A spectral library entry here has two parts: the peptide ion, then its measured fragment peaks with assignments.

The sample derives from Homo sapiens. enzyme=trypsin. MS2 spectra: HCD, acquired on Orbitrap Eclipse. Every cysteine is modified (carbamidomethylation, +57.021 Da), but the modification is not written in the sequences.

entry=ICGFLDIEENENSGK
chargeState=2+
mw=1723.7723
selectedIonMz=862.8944
# peak_mz, Relative %, ion
120.080, 25, Imm-F
129.102, 8, y1-18
130.126, 5, 
131.118, 32, 
133.043, 5, Imm-C(cam)
136.076, 10, 
171.113, 6, 
175.120, 5, 
183.113, 5, 
218.059, 15, int(CG)
229.029, 25, 
240.134, 16, 
243.108, 6, 
246.127, 17, a2
257.094, 11, 
261.124, 5, 
264.456, 5, 
274.121, 38, b2
291.165, 8, y3
318.182, 7, 
331.143, 35, b3
333.189, 14, 
337.132, 13, 
365.127, 38, int(CGF)
405.209, 15, y4
446.272, 9, 
450.218, 24, a4
478.213, 20, b4
491.186, 16, 
517.311, 10, 
534.252, 12, y5
540.272, 9, 
570.407, 5, 
576.250, 5, 
588.346, 21, 
593.240, 18, 
604.271, 20, 
633.401, 7, 
634.395, 6, 
639.323, 4, 
648.296, 21, y6
689.337, 6, 
701.427, 13, 
706.329, 7, b6
759.323, 6, y7-18
777.337, 19, y7
799.465, 100, 
804.379, 5, 
805.361, 5, 
888.361, 7, y8-18
906.382, 47, y8
951.524, 35, 
1019.460, 30, y9
1020.480, 15, 
1079.583, 22, 
1134.490, 60, y10
1207.638, 9, 
1247.574, 40, y11
1321.689, 11, 
1394.653, 7, y12
1395.669, 10, y12 isotope
1408.738, 13, 
1451.668, 39, y13
1452.665, 41, y13 isotope
$$$$
Probability correct: 99%

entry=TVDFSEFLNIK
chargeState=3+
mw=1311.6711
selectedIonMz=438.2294
# peak_mz, Relative %, ion
120.081, 41, Imm-F
129.102, 4, y1-18
130.086, 3, y1-17
147.113, 11, y1
199.180, 1, 
229.015, 2, 
229.044, 2, 
233.165, 59, 
242.149, 6, 
242.183, 2, 
244.093, 5, 
244.166, 2, y4^2
260.197, 24, y2
261.160, 23, 
261.195, 2, 
340.150, 1, 
357.176, 25, 
374.242, 1, y3
375.224, 12, 
382.220, 1, y6^2
389.217, 2, 
442.264, 5, 
470.261, 4, 
471.254, 1, 
485.271, 5, 
486.254, 6, 
503.282, 17, 
504.241, 13, int(EFLN)
581.331, 2, 
589.335, 5, 
599.334, 2, 
616.365, 100, 
629.276, 1, 
746.400, 2, 
763.434, 93, y6
$$$$
Probability correct: 95%

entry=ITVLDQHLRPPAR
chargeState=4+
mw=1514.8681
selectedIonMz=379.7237
# peak_mz, Relative %, ion
120.081, 3, 
128.107, 3, 
129.102, 3, 
131.118, 4, 
136.076, 12, 
142.123, 4, 
147.113, 2, 
165.054, 4, 
173.128, 49, int(TV-28)
175.119, 13, y1
182.081, 5, 
183.112, 3, int(TV-18)
185.165, 6, 
187.144, 19, a2
199.180, 26, 
201.123, 10, int(TV)
215.139, 6, b2
217.134, 3, 
227.175, 5, 
229.011, 3, 
229.042, 6, 
242.150, 3, 
267.145, 35, 
267.180, 2, 
285.134, 3, 
298.652, 2, 
298.690, 2, 
319.522, 4, 
319.852, 4, 
319.951, 2, 
355.228, 3, y6^2
361.200, 2, 
363.868, 2, y9^3
401.562, 9, y10^3
423.755, 8, y7^2
434.924, 2, 
436.230, 10, 
440.260, 8, y4
458.192, 2, 
459.250, 2, 
470.769, 2, 
474.287, 3, 
479.275, 5, y8-17^2
487.785, 33, y8^2
494.239, 2, 
516.314, 5, 
517.317, 16, 
533.282, 69, 
536.786, 5, y9-17^2
545.293, 46, y9^2
549.267, 2, 
551.294, 2, 
577.257, 2, 
579.334, 3, y5-17
593.325, 10, y10-17^2
601.841, 100, y10^2
607.333, 3, 
627.355, 3, b11-17^2
628.349, 4, 
645.376, 5, 
646.369, 2, 
651.373, 8, y11^2
692.420, 4, y6-17
1028.559, 3, 
$$$$
Probability correct: 99%

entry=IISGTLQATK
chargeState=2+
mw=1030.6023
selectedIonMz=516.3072
# peak_mz, Relative %, ion
120.081, 9, 
125.560, 3, 
129.102, 39, y1-18
130.087, 6, y1-17
132.156, 3, 
136.076, 8, 
136.329, 3, 
143.118, 4, 
145.097, 24, 
147.113, 7, y1
157.133, 3, 
169.134, 13, 
171.112, 4, 
173.092, 32, 
173.128, 31, 
175.119, 15, 
185.128, 4, 
187.144, 4, 
188.843, 3, 
197.128, 8, 
199.180, 71, a2
201.123, 7, 
225.101, 3, 
227.175, 13, b2
229.037, 5, 
244.130, 4, 
245.077, 5, 
272.167, 5, 
276.064, 6, 
319.200, 5, y3
341.182, 4, 
352.197, 5, 
359.193, 6, int(ISGT)
369.224, 27, 
375.134, 5, 
377.131, 3, 
397.205, 4, 
406.193, 8, 
415.734, 21, 
429.245, 4, y4-18
447.254, 7, y4
482.308, 19, 
483.313, 21, 
487.252, 5, 
519.277, 6, 
540.276, 6, 
560.345, 5, y5
597.331, 14, 
598.334, 16, 
634.344, 18, 
718.408, 7, y7
733.413, 9, 
757.370, 6, 
758.370, 20, 
759.365, 42, 
761.386, 5, 
787.427, 8, y8-18
805.440, 100, y8
805.631, 5, 
830.459, 18, 
858.430, 24, 
894.471, 7, 
918.527, 15, y9
$$$$
Probability correct: 99%

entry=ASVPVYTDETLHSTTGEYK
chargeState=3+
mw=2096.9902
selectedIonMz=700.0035
# peak_mz, Relative %, ion
123.591, 8, 
124.774, 8, 
129.102, 19, y1-18
136.062, 9, 
136.076, 25, Imm-Y
147.113, 22, y1
159.076, 11, b2
166.061, 12, 
169.133, 100, int(VP-28)
175.119, 10, 
183.525, 9, 
197.128, 59, int(VP)
229.039, 19, 
240.133, 20, b3-18
251.151, 21, int(LH)
310.177, 30, y2
360.188, 11, int(PVY)
373.449, 8, 
572.241, 9, 
576.264, 13, int(PVYTD)
608.619, 11, 
614.290, 36, y16^3
690.814, 14, y12^2
698.327, 11, y6
732.340, 11, y13-18^2
741.344, 37, y13^2
785.366, 32, y7
813.868, 13, y14-18^2
822.872, 90, y14^2
872.406, 32, y15^2
872.918, 18, 
920.930, 43, y16^2
922.420, 38, y8
1035.499, 16, y9
1136.558, 12, y10
1148.591, 19, 
1149.573, 11, 
1336.593, 13, 
1380.646, 15, y12
1481.665, 17, y13
1482.699, 13, 
1498.631, 9, 
1645.745, 15, 
$$$$
Probability correct: 99%